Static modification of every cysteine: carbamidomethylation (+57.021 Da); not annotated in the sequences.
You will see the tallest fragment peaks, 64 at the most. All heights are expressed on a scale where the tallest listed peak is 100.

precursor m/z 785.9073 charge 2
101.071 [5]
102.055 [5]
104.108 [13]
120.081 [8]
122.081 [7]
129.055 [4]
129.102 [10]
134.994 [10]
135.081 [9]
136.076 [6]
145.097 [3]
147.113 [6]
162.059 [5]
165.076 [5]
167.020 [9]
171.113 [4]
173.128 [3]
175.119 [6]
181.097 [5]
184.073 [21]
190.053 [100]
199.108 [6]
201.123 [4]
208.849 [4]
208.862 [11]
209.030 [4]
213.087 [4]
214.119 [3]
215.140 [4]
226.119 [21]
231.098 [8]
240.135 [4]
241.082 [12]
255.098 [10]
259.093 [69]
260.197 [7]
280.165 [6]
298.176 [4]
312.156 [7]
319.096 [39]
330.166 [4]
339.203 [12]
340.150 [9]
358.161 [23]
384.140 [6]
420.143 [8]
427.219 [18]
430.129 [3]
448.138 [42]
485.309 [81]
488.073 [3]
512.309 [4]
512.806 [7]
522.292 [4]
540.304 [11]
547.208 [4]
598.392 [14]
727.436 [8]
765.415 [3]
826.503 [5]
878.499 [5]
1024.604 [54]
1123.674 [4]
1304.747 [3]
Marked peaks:
| m/z | ion |
|---|---|
| 190.053 | b1 |
| 485.309 | y4 |
| 259.093 | internal EE |
| 1024.604 | y9 |
| 448.138 | b3 |
| 319.096 | b2 |
| 358.161 | internal EEV |
| 226.119 | internal PQ |
| 427.219 | internal EVPT |
| 598.392 | y5 |
| 339.203 | internal LPQ |
| 241.082 | internal EE-H2O |
| 540.304 | internal PTVEL |
| 129.102 | y1-H2O |
| 255.098 | b2-CH4SO |
| 340.150 | internal EEV-H2O |
| 727.436 | y6 |
| 420.143 | a3 |
| 231.098 | internal EE-CO |
| 260.197 | y2 |
| 512.806 | y9²⁺ |
| 312.156 | internal TVE-H2O |
| 384.140 | b3-CH4SO |
| 199.108 | internal PT |
| 147.113 | y1 |
| 280.165 | internal VPT-H2O |
| 102.055 | imm E |
| 826.503 | y7 |
| 181.097 | internal PT-H2O |
| 101.071 | imm Q |
| 162.059 | a1 |
| 547.208 | b4 |
| 171.113 | internal PT-CO |
| 330.166 | internal TVE |
| 201.123 | internal TV |
| 298.176 | internal VPT |
| 1123.674 | y10 |
| 173.128 | internal TV-CO |
| 430.129 | b3-H2O |
Best candidate: (+42.01)-M(+15.99)EEVPTVELPQIK
Assignment confidence: 99%
Competing matches: none
Error: +2.6 ppm
Explained intensity: 80%

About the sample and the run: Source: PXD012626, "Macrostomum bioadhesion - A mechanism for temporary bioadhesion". organism=Macrostomum lignano. Sample conditions: strain: DV1. Proteins were proteolysed with trypsin. The spectra come from Q Exactive, and fragmentation was by HCD.